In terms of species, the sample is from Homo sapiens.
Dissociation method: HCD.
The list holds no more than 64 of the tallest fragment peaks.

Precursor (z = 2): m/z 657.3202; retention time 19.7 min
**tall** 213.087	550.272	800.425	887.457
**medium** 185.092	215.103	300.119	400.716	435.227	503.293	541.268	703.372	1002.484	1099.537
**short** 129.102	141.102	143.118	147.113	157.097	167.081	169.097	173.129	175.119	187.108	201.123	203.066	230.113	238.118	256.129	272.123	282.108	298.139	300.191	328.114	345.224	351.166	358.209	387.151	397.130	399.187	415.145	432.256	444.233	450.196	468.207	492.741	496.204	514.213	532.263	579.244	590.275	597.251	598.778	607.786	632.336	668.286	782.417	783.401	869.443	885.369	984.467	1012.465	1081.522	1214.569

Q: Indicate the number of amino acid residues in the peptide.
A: It contains 13 residues.

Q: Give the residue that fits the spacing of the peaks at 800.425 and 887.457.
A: With a residue mass of 87.032, serine (S) matches the gap of 87.032.

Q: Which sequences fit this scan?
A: VDPDSPAEASGLR
Confidence: 99%

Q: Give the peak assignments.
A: 175.119: y1+, 345.224: y3+, 432.256: y4+, 503.293: y5+, 632.336: y6+, 703.372: y7+, 800.425: y8+, 400.716: y8++, 887.457: y9+, 444.233: y9++, 1002.484: y10+, 1099.537: y11+, 550.272: y11++, 1214.569: y12+, 607.786: y12++, 215.103: b2+, 514.213: b5+, 782.417: y8-H2O+, 783.401: y8-NH3+, 869.443: y9-H2O+, 435.227: y9-H2O++, 984.467: y10-H2O+, 492.741: y10-H2O++, 1081.522: y11-H2O+, 541.268: y11-H2O++, 598.778: y12-H2O++, 496.204: b5-H2O+, 187.108: a2+, 141.102: int PA-CO, 157.097: int SP-CO, 167.081: int SP-H2O, 169.097: int PA, 185.092: int SP, 203.066: int DS, 213.087: int DP, 238.118: int SPA-H2O, 256.129: int SPA, 272.123: int AEA, 282.108: int PDS-H2O, 298.139: int PAE, 300.119: int PDS, 328.114: int DPD, 415.145: int DPDS, 468.207: int PDSPA, 597.251: int PDSPAE

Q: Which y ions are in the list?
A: y1, y3, y4, y5, y6, y7, y8, y9, y10, y11 and y12.

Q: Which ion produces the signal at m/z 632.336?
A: m/z 632.336 is identified as y6+, representing the last 6 residues (EASGLR), charge 1+.

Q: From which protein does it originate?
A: Na(+)/H(+) exchange regulatory cofactor NHE-RF1 (NHERF1, O14745), residues 182 to 194.

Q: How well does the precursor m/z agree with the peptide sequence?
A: The m/z calculates to 657.3202, so the error is 0.0 ppm.